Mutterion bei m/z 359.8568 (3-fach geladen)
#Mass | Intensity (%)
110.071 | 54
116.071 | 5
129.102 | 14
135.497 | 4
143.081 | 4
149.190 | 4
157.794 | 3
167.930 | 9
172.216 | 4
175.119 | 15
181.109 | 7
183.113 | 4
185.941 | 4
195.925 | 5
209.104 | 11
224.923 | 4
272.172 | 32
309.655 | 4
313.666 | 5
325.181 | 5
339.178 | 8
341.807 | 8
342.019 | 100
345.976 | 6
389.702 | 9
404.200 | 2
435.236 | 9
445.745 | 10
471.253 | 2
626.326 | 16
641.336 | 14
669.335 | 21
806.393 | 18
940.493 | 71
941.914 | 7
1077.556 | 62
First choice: HASRPQEPR (confidence 0.99)
Elemental formula: C44H72N18O14; Calculated mass: 1076.5475 Da; Mass error: +1.0 ppm; Share of listed intensity explained: 55%; Backbone bonds with an ion: 6 of 8; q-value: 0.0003; Neutral mass: 1076.549 Da
Matched peaks: 110.07: Imm-H, 175.12: y1+, 181.11: a2+, 209.10: b2+, 272.17: y2+, 313.67: y5++, 339.18: b6++, 435.24: y7++, 626.33: y5+, 806.39: b7+, 940.49: y8+, 1077.56: prec+

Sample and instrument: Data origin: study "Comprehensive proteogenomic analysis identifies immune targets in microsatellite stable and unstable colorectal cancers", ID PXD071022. The origin of the sample is Homo sapiens. Experimental condition: material: primary tumor tissue (colon); clinical group: colorectal adenocarcinoma; extract: HLA class I peptides (W6/32 immunoprecipitation). Which protease was used? None; the peptides were measured undigested. For these measurements the instrument was Orbitrap Ascend.